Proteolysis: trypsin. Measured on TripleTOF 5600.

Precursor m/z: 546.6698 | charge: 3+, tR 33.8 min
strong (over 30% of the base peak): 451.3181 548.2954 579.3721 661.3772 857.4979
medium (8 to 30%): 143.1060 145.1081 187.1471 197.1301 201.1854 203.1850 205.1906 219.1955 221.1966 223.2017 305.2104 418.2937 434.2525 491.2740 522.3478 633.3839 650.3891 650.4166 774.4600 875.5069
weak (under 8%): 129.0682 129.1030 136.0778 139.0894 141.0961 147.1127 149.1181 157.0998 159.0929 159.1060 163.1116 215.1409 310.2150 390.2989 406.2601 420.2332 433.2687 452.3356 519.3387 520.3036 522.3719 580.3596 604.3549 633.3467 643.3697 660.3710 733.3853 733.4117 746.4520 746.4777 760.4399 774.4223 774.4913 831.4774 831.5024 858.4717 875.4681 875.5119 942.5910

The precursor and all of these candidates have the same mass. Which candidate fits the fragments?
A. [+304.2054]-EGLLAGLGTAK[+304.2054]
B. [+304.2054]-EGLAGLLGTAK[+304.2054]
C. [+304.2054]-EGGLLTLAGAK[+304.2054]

Select C ([+304.2054]-EGGLLTLAGAK[+304.2054]).

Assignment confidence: firm, 99%
Ions assigned: cleaved tag at 305.2104, a1 at 406.2601, b1 at 434.2525, y1 at 451.3181, b2 at 491.2740, a3 at 520.3036, y2 at 522.3478, b3 at 548.2954, y3 at 579.3721, y4-NH3 at 633.3839, b4-H2O at 643.3697, y4 at 650.4166, b4 at 661.3772, y5-NH3 at 746.4777, b5 at 774.4600, b6-H2O at 857.4979, b6 at 875.5119